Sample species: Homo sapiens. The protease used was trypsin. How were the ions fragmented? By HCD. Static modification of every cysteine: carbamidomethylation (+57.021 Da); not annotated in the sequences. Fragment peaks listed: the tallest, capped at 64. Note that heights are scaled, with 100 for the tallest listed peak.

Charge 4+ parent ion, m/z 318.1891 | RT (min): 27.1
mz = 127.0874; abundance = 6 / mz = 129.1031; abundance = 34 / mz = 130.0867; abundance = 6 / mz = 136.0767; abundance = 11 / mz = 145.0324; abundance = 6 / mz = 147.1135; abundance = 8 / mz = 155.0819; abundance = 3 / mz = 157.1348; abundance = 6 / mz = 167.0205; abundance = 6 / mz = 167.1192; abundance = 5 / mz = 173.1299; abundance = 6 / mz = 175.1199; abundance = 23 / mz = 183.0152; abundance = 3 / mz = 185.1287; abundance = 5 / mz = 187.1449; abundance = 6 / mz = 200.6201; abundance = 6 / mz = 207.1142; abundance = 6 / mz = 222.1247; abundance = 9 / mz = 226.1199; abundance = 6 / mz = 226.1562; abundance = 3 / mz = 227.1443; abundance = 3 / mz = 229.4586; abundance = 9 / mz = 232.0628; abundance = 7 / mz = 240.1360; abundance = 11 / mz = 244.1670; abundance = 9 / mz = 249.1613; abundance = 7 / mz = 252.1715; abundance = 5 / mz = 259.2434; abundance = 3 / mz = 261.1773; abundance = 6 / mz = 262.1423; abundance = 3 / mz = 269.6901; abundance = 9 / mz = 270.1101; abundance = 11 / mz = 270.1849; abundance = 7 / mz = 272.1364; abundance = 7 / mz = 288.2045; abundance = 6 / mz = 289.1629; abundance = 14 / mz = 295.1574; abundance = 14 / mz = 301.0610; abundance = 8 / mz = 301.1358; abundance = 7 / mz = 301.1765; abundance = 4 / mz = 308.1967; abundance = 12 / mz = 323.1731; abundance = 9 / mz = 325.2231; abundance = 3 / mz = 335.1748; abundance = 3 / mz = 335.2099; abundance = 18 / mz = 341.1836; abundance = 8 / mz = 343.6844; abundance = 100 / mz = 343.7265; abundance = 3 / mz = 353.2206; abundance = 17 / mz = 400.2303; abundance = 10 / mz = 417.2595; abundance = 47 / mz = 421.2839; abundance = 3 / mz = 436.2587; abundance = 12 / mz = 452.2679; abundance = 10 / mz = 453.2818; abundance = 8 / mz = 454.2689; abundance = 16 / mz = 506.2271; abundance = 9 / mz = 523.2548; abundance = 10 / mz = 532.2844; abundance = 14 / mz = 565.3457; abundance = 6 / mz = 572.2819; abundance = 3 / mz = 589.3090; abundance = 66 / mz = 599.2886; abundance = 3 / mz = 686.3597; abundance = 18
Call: QKLTLPGDKNR
Conf.: confident, 99%
Precursor error: +5.7 ppm; Explained intensity: 57%; Backbone bonds with an ion: 7 of 10; Observed mass: 1268.727 Da; Residues the ladder does not order: Q1-T4
Ions assigned: y_6++ at 343.6844; y_5 at 589.3090; y_3 at 417.2595; y_1 at 175.1199; y_6 at 686.3597; b_3-NH3 at 353.2206; b_4-NH3 at 454.2689; y_2 at 289.1629; y_5++ at 295.1574; y_4 at 532.2844; PGD internal at 270.1101; b_2-NH3 at 240.1360; y_7++ at 400.2303; y_6+++ at 229.4586; b_4-H2O at 453.2818; y_2-NH3 at 272.1364; y_3-NH3++ at 200.6201; PG-CO internal at 127.0874; PG internal at 155.0819; y_6-NH3++ at 335.1748; y_5-NH3 at 572.2819; b_4-H2O++ at 227.1443